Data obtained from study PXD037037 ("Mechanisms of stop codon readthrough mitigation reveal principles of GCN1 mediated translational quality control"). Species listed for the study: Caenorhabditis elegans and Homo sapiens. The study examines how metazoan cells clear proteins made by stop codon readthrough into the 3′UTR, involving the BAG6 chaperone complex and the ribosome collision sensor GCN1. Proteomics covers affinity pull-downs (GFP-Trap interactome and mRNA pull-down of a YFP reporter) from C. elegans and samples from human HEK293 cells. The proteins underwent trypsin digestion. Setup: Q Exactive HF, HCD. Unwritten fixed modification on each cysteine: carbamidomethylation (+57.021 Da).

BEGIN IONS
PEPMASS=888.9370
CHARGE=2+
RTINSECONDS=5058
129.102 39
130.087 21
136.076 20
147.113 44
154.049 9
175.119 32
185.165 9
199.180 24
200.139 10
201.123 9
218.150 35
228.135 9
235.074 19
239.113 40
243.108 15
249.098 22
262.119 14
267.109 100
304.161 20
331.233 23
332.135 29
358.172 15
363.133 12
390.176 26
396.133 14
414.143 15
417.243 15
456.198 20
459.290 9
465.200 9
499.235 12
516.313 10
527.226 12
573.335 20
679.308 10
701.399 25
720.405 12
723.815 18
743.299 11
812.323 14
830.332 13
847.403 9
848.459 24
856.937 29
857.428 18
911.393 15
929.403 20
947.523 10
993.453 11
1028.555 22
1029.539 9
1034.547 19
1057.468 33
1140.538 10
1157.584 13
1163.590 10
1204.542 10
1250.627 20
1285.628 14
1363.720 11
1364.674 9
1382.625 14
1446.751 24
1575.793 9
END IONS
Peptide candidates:
- HEM[Oxidation]LSESVQFNQLAK 99%
Mods: oxidation on M3 | Calculated mass: 1775.8512 Da | Precursor error: +4.6 ppm | Cleavages seen: 13 of 14 | Protein: Putative syntaxin-5 (syx-5, Q20797) | Protein's organism: Caenorhabditis elegans | Neutral mass: 1775.859 Da | Order taken from the database: H1-E2
Identified fragments: y1-H2O = 129.102, y1-NH3 = 130.087, y1 = 147.113, y2-H2O = 200.139, y2-NH3 = 201.123, y2 = 218.150, VQ internal = 228.135, a2 = 239.113, NQ internal = 243.108, b2-H2O = 249.098, FN internal = 262.119, b2 = 267.109, y3 = 331.233, QFN internal = 390.176, b3-H2O = 396.133, b3 = 414.143, b8-H2O^2 = 456.198, y4 = 459.290, b8^2 = 465.200, a4 = 499.235, b4 = 527.226, y5 = 573.335, y6 = 720.405, b12^2 = 723.815, b6 = 743.299, b7-H2O = 812.323, b7 = 830.332, y7 = 848.459, prec-CH4SO^2 = 856.937, b8-H2O = 911.393, b8 = 929.403, y8 = 947.523, y9 = 1034.547, b9 = 1057.468, y10 = 1163.590, b10 = 1204.542, y11 = 1250.627, y12 = 1363.720, b12-CH4SO = 1382.625, y13-CH4SO = 1446.751, y14-CH4SO = 1575.793